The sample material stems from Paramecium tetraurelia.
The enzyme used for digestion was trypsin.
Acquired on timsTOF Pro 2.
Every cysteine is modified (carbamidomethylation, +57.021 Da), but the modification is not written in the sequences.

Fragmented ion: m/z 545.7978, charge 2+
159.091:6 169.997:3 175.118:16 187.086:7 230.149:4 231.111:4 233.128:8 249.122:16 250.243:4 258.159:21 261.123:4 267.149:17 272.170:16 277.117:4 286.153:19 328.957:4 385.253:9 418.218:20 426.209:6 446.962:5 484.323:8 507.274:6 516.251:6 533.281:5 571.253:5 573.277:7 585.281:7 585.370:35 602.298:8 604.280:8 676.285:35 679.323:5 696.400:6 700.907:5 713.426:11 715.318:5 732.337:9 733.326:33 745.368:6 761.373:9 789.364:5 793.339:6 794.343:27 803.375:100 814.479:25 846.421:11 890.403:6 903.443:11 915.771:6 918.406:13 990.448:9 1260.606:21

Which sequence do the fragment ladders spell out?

For the precursor at m/z 545.7978 in charge state 2+, the neutral mass is 1089.581 Da.

Reading the y ions from the C-terminus, with water plus a proton (19.018) as the start:
y1 175.118: +156.100 = R
y2 272.170: +97.052 = P
y3 385.253: +113.083 = L/I
y4 484.323: +99.070 = V
y5 585.370: +101.047 = T
y6 713.426: +128.056 = Q
y7 814.479: +101.053 = T
Delta (MH+ - last y): 276.11 = a mass that would fit E + F

That gives (276.11 Da)TQTVLPR; these steps do not settle the rest. L is written for L/I.

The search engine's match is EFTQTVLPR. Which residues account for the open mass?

Gap 276.11 -> EF (276.111)
Calculated mass 1089.582 Da; observed 1089.581 Da.

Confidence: 99%
Matched peaks:
585.370 y5
814.479 y7
272.170 y2
249.122 a2
175.118 y1
713.426 y6
385.253 y3
484.323 y4
696.400 y6-NH3
277.117 b2